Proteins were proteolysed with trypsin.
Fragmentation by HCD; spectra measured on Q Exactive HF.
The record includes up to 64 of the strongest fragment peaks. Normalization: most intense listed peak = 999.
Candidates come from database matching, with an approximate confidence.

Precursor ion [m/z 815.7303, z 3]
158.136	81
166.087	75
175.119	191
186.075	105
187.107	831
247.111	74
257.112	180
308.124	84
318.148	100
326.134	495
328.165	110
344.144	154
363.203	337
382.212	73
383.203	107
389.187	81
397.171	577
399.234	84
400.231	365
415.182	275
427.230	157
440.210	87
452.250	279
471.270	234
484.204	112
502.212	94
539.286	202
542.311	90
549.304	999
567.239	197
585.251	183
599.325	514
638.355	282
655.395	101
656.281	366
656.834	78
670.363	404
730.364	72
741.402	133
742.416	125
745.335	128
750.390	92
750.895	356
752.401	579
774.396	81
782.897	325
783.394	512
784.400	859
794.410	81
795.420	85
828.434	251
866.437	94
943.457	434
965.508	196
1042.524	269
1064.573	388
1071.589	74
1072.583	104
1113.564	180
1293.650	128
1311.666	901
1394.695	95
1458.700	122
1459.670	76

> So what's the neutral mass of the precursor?
Mass (neutral) 2444.169 Da, computed as (m/z − 1.00728) × 3.

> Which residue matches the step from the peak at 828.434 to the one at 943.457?
The spacing comes out at 115.023. That corresponds to aspartate (D), residue mass 115.027.

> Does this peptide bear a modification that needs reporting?
Yes, the following: oxidation on M13.

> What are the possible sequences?
ADASASTAAAAVM(ox)PTAVDSAAGAAPQR
Match confidence: 0.99
Also possible: n/a

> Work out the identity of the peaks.
175.119 -> y1, 318.148 -> int. AVM(ox), 383.203 -> y3-NH3, 389.187 -> int. AAVM(ox), 400.231 -> y3, 471.270 -> y4, 542.311 -> y5, 599.325 -> y6, 670.363 -> y7, 741.402 -> y8, 828.434 -> y9, 943.457 -> y10, 1042.524 -> y11, 1113.564 -> y12, 1293.650 -> y14-H2O, 1311.666 -> y14, 1394.695 -> y15-CH4SO, 1458.700 -> y15

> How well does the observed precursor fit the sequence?
The theoretical m/z is 815.7273, which gives an error of +3.6 ppm.